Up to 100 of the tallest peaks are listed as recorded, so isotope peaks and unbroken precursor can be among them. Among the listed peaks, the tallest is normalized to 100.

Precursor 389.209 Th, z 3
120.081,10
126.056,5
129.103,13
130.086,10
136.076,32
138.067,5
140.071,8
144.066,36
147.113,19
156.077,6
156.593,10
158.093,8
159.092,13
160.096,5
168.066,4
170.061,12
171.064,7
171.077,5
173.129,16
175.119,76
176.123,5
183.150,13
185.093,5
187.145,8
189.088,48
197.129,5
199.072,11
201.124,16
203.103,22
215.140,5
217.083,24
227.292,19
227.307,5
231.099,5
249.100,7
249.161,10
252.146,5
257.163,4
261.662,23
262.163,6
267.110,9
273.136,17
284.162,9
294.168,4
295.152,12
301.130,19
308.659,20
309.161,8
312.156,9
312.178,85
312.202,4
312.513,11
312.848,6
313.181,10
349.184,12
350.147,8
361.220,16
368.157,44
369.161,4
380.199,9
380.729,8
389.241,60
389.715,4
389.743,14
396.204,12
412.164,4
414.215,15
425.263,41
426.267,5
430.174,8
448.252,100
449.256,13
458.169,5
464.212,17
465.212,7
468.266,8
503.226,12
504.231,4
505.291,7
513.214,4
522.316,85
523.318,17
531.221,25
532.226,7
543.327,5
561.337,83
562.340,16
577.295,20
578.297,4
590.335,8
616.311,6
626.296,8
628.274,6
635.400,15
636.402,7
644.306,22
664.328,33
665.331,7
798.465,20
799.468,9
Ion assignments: immonium Y at 136.076, y2++ at 156.593, y1-NH3+ at 158.093, y1+ at 175.119, y1+ M+1 at 176.123, a2+ at 203.103, b2+ at 231.099, y4++ at 261.662, y4++ M+1 at 262.163, y2-H2O+ at 294.168, y2-NH3+ at 295.152, y2+ at 312.178, y7+++ at 312.513, y7+++ M+1 at 312.848, b3-H2O+ at 350.147, b3+ at 368.157, b3+ M+1 at 369.161, int(EHY-H2O) at 412.164, int(HYL) at 414.215, y3+ at 425.263, y3+ M+1 at 426.267, int(EHY) at 430.174, y7++ at 468.266, a4+ at 503.226, a4+ M+1 at 504.231, y4-NH3+ at 505.291, b4-H2O+ at 513.214, y4+ at 522.316, y4+ M+1 at 523.318, b4+ at 531.221, b4+ M+1 at 532.226, a5+ at 616.311, b5-H2O+ at 626.296, y5+ at 635.400, y5+ M+1 at 636.402, b5+ at 644.306, y6+ at 798.465, y6+ M+1 at 799.468
Sequences that fit:
- TEHYLPIHR	99%
Mods: none | Theoretical neutral mass: 1164.6040 Da | Share of listed intensity explained: 43% | Cleavages seen: 7 of 8 | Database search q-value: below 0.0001 | Stretches of unproven order: T1-E2

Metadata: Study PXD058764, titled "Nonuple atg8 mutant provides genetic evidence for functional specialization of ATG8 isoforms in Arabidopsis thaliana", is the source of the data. The biological source of the sample is Arabidopsis thaliana. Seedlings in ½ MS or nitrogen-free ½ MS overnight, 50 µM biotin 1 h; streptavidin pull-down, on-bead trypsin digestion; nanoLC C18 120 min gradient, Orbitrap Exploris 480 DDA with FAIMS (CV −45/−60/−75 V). Sample details: strain: Col-0; material: seedlings, 7-day-old; extract: streptavidin pull-down of biotinylated proteins, on-bead trypsin digest. The peptides result from digestion with trypsin. Fragment spectra were generated by HCD and measured on Orbitrap Exploris 480.